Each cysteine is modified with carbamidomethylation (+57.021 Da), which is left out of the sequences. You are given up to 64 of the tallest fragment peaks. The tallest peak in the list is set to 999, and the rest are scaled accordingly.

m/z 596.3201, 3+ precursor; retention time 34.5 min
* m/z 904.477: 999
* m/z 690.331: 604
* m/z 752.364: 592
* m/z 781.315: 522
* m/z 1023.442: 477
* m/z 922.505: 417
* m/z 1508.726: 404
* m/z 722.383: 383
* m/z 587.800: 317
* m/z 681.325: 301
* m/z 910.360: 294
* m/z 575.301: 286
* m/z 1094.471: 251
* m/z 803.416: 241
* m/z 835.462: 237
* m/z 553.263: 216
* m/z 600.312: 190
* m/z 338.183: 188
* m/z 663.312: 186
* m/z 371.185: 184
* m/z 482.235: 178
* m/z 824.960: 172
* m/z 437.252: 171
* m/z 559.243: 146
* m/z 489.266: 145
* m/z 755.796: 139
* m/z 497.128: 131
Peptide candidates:
1. LSHVVDALSLAQATM[Oxidation]SK [99%]
Molecular formula: C76H131N21O26S
Calculated mass: 1785.9295 Da
Mass error: +5.0 ppm
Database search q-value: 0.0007
Precursor neutral mass: 1785.938 Da
Stretches of unproven order: L1-H3, V5-A7, T14-K17
Labelled peaks:
752.364,y7+
922.505,b9+
722.383,b7+
681.325,y6+
835.462,b8+
553.263,y5+
338.183,b3+
663.312,y6-H2O+
482.235,y4+
437.252,b4+
489.266,y5-CH4SO+

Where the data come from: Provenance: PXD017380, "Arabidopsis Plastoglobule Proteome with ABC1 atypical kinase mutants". The sample material stems from Arabidopsis thaliana. Conditions of this sample: strain: Col-0; time: 2.5 weeks growth; medium: soil, 16 hour photoperiod. Enzymatic digestion was performed using trypsin. Acquired on Q Exactive.